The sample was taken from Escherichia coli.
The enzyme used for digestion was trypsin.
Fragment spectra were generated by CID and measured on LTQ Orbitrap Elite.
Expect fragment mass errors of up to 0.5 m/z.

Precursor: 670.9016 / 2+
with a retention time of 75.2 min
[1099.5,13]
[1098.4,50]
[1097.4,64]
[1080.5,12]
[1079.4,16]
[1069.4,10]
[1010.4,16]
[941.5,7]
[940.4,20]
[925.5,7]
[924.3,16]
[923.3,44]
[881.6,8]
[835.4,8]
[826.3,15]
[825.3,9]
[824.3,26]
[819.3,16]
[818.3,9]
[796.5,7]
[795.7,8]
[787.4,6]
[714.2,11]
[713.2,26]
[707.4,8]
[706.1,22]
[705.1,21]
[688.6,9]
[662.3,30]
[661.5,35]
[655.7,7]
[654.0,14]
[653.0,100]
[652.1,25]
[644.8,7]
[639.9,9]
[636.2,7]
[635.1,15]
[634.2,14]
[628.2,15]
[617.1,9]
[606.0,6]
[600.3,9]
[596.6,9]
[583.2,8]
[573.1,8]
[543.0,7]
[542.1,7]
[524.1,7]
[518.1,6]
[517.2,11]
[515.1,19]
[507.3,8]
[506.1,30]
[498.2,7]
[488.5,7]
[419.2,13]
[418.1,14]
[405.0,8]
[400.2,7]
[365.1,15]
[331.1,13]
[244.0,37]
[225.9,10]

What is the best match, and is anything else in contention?
SASIRIPVVSSPK, almost certain

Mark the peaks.
244.0 y2+ | 331.1 y3+ | 418.1 y4+ | 517.2 y5+ | 713.2 y7+ | 826.3 y8+ | 515.1 b5+ | 628.2 b6+ | 824.3 b8+ | 923.3 b9+ | 1010.4 b10+ | 506.1 b10++ | 1097.4 b11+ | 225.9 y2-H2O+ | 498.2 b5-NH3+ | 1079.4 b11-H2O+ | 1069.4 a11+ | 661.5 precursor-H2O++ | 714.2 y7+ isotope | 825.3 b8+ isotope | 924.3 b9+ isotope | 1080.5 b11-H2O+ isotope | 1098.4 b11+ isotope

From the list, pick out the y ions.
y2, y3, y4, y5, y7 and y8.

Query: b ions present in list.
b5, b6, b8, b9, b10 and b11.

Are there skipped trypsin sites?
Total missed: 1 (after R5).